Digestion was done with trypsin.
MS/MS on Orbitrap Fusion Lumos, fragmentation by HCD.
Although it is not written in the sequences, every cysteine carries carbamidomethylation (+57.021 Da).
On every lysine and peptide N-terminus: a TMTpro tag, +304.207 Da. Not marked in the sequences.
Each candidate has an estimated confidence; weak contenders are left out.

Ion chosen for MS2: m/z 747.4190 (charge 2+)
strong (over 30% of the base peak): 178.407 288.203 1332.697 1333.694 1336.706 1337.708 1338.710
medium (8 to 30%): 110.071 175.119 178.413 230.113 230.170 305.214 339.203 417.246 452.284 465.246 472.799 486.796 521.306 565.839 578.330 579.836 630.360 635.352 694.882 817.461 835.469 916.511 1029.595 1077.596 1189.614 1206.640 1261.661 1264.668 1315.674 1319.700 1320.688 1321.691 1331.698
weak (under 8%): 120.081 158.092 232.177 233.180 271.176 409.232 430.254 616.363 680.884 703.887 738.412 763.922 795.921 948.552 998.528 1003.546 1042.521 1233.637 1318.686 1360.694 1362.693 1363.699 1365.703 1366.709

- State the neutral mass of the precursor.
  Mass (neutral) 1492.823 Da, computed as (m/z − 1.00728) × 2.

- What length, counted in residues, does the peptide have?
  The peptide has 10 residues.

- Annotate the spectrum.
  175.119 (y(1) +R); 288.203 (y(2) +L); 417.246 (y(3) +E); 916.511 (y(8)); 1029.595 (y(9) +L); 465.246 (b(1) +C); 578.330 (b(2) +L); 635.352 (b(3) +G); 835.469 (b(5) +IS); 948.552 (b(6) +L); 1077.596 (b(7) +E); 1206.640 (b(8) +E); 158.092 (y(1)-NH3); 271.176 (y(2)-NH3); 817.461 (b(5)-H2O); 738.412 (prec-H2O^2); 305.214 (intact tag)

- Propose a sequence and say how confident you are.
  CLGISLEELR [99%]

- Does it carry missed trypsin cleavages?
  There are none.